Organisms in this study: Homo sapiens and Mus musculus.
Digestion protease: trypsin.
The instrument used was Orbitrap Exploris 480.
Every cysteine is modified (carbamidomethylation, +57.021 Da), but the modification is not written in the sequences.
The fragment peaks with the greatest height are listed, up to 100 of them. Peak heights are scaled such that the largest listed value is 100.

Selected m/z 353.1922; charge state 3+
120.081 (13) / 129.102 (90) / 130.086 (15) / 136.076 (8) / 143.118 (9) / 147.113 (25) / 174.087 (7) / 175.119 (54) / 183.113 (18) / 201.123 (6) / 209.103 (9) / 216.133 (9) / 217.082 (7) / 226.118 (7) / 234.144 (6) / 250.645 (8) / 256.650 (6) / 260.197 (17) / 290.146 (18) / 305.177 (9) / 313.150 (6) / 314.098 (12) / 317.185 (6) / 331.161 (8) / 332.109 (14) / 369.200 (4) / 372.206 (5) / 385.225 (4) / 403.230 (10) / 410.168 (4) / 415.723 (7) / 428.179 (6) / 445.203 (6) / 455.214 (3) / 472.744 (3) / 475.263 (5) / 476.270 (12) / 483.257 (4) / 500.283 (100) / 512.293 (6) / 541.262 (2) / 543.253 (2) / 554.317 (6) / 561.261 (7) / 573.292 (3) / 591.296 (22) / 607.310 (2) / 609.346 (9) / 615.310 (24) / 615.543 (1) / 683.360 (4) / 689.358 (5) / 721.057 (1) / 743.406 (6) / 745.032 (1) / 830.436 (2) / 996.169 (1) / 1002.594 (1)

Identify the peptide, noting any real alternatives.
LNSKDPIDR [near certain]

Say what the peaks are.
175.119 (y(1)); 290.146 (y(2)); 403.230 (y(3)); 500.283 (y(4)); 250.645 (y(4)^2); 615.310 (y(5)); 743.406 (y(6)); 372.206 (y(6)^2); 830.436 (y(7)); 415.723 (y(7)^2); 472.744 (y(8)^2); 483.257 (y(4)-NH3); 541.262 (b(5)-NH3); 313.150 (internal-SKD-H2O); 331.161 (internal-SKD); 445.203 (internal-NSKD)